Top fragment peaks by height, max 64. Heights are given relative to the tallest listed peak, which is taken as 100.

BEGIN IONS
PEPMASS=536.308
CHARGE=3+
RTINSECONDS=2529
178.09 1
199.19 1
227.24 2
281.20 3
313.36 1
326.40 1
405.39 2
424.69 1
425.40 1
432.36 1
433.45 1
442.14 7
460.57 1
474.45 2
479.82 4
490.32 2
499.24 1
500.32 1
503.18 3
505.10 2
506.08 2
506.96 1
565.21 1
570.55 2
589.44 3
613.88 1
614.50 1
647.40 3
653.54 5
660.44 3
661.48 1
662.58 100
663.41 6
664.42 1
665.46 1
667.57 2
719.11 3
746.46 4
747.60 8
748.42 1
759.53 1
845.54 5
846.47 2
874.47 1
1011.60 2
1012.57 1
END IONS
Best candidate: LGIPSKHDVEALSIK (99%)
Elemental formula: C72H123N19O22
Calculated monoisotopic mass: 1605.9090 Da
Intensity explained: 63%
Backbone bonds with an ion: 5 of 14
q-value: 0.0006
Protein: Poly granule-associated protein (PP_5008, Q88D20)
Organism: Pseudomonas putida
Identified fragments:
660.44	y6
1011.60	y9
662.58	y12++
719.11	y13++
479.82	y13+++
747.60	y14++
653.54	y12-H2O++
661.48	y6 iso1
1012.57	y9 iso1

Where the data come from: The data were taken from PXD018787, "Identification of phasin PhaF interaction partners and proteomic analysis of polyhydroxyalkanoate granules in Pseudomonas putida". Derived from Pseudomonas putida KT2440. Recorded for this sample: strain: KT2440; material: PHA granules; medium: M63 nitrogen-limited minimal medium with 15 mM sodium octanoate; time: 24 hours; extract: sucrose gradient granule isolation. Enzyme used for proteolysis: trypsin. Spectra from LTQ Orbitrap Velos, fragmentation method CID. Fragments were measured at unit resolution, so match them within 0.5 m/z.